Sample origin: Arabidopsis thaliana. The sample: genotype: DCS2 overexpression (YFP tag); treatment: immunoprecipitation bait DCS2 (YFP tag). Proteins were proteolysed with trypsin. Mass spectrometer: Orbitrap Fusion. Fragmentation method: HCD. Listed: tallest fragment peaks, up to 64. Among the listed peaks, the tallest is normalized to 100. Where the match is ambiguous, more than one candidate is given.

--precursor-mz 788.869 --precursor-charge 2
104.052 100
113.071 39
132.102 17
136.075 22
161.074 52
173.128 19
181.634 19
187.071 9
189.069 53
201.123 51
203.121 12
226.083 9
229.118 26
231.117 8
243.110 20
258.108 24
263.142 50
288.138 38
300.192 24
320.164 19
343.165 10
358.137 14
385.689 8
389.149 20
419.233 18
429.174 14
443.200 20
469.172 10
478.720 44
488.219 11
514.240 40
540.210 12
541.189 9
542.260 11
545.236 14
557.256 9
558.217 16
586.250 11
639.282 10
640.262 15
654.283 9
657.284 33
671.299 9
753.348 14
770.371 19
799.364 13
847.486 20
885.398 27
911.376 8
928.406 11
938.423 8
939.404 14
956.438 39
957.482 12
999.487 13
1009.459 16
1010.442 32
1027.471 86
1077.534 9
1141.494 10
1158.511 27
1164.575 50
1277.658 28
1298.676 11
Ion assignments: immonium M at 104.052 | b10 at 1027.471 | int. GM at 189.069 | int. GM-CO at 161.074 | a2 at 201.123 | y2 at 263.142 | b9 at 956.438 | int. MVG at 288.138 | b6 at 657.284 | b10-NH3 at 1010.442 | b8 at 885.398 | b11 at 1158.511 | b2 at 229.118 | int. DAA at 258.108 | int. NQ at 243.110 | int. DAAM at 389.149 | y3 at 320.164 | b7 at 770.371 | y4 at 419.233 | y1 at 132.102 | b10-H2O at 1009.459 | b6-NH3 at 640.262 | int. NQDA at 429.174 | b7-NH3 at 753.348 | b9-NH3 at 939.404 | int. NQD at 358.137 | int. MV-CO at 203.121 | b5 at 586.250 | b3 at 343.165 | b11-NH3 at 1141.494 | int. DA at 187.071 | int. MV at 231.117 | b9-H2O at 938.423
Proposed peptides:
  VENQDAIDAAMVGML [0.99]
Modifications: none
Explained intensity: 63%
Cleavages seen: 12 of 14
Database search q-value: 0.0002
Precursor neutral mass: 1575.723 Da
Order not shown by the fragments: V1-E2, Q4-D5